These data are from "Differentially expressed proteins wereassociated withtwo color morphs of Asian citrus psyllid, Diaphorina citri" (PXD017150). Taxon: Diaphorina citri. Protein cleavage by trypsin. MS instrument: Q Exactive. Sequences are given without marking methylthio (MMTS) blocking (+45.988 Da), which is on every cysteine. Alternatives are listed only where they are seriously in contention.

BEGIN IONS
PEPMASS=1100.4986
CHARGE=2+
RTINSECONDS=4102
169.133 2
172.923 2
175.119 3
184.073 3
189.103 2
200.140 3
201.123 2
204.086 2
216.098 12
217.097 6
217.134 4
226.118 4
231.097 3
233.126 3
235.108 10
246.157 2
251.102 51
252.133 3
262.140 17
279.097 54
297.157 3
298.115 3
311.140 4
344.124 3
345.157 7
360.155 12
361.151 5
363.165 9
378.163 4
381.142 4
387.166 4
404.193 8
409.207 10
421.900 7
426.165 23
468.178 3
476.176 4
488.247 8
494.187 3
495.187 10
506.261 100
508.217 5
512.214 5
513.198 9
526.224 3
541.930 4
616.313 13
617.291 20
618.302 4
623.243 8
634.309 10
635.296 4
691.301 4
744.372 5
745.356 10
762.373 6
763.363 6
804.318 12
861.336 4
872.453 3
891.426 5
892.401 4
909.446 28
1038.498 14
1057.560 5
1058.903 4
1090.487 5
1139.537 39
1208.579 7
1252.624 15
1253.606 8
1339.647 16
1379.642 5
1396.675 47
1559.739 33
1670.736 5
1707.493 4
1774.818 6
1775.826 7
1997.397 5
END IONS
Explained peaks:
- y2, 262.140
- y3, 409.207
- y4, 506.261
- y6, 762.373
- y7, 909.446
- y8, 1038.498
- y9, 1139.537
- y10, 1252.624
- y11, 1339.647
- y12, 1396.675
- y13, 1559.739
- y15, 1774.818
- b2, 279.097
- b3, 426.165
- b4, 513.198
- b6, 804.318
- b7, 861.336
- y4-18, 488.247
- y5-18, 616.313
- y5-17, 617.291
- y6-18, 744.372
- y6-17, 745.356
- y7-18, 891.426
- y10-17^2, 618.302
- y12-17, 1379.642
- b4-18, 495.187
- b5-18, 623.243
- a2, 251.102
- SI internal, 201.123
- SQ internal, 216.098
- FS-18 internal, 217.097
- QP internal, 226.118
- TE internal, 231.097
- FS internal, 235.108
- YF internal, 311.140
- FSQ-18 internal, 345.157
- PFD internal, 360.155
- FSQ internal, 363.165
- TEF internal, 378.163
- FQQ internal, 404.193
- y15 13C, 1775.826
Suggested sequence: DYFSQYGSITEFQQPFDK (secure, 99%)
Mods: none | Molecular formula: C102H138N22O33 | Calculated monoisotopic mass: 2198.9797 Da | Mass error: +1.4 ppm | Matched intensity: 81% | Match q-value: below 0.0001 | Observed mass: 2198.983 Da | Order taken from the database: D1-Y2, D17-K18